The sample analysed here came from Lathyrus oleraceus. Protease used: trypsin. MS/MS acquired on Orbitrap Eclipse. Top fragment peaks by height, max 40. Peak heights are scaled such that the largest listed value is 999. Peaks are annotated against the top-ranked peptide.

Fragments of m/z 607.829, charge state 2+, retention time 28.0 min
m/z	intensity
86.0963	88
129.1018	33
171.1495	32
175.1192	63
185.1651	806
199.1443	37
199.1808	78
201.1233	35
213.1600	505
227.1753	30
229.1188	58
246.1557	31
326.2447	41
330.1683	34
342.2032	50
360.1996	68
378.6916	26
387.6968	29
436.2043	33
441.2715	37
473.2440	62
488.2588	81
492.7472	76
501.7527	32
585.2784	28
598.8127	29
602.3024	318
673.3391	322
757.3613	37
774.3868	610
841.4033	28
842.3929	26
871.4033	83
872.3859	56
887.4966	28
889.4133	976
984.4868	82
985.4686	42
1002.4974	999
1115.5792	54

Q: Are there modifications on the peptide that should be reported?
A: None to report.

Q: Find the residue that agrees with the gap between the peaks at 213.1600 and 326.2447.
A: The separation is 113.0847, consistent with leucine or isoleucine (L/I) at residue mass 113.0841.

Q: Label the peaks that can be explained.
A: 175.1192 -> y_1+, 246.1557 -> y_2+, 360.1996 -> y_3+, 488.2588 -> y_4+, 602.3024 -> y_5+, 673.3391 -> y_6+, 774.3868 -> y_7+, 387.6968 -> y_7++, 889.4133 -> y_8+, 1002.4974 -> y_9+, 501.7527 -> y_9++, 1115.5792 -> y_10+, 213.1600 -> b_2+, 326.2447 -> b_3+, 441.2715 -> b_4+, 585.2784 -> y_5-NH3+, 757.3613 -> y_7-NH3+, 378.6916 -> y_7-H2O++, 871.4033 -> y_8-H2O+, 872.3859 -> y_8-NH3+, 436.2043 -> y_8-H2O++, 984.4868 -> y_9-H2O+, 985.4686 -> y_9-NH3+, 492.7472 -> y_9-H2O++, 185.1651 -> a_2+, 199.1808 -> int LL-CO, 201.1233 -> int LD-CO, 227.1753 -> int LL, 229.1188 -> int LD, 330.1683 -> int LDT, 342.2032 -> int LLD, 86.0963 -> imm(L/I)

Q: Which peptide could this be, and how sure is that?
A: VLLDTANQNAR
Match confidence: secure

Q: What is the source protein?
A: P-loop containing nucleoside triphosphate hydrolases superfamily protein (KIW84_022919, A0A9D4YDN3, Pisum sativum), residues 354 to 364.

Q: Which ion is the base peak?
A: The peak at m/z 1002.4974 is the ion y_9+, which here means the last 9 residues (LDTANQNAR), charge 1+.

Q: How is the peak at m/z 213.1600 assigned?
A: That peak, m/z 213.1600, is b_2+: the first 2 residues (VL), charge 1+.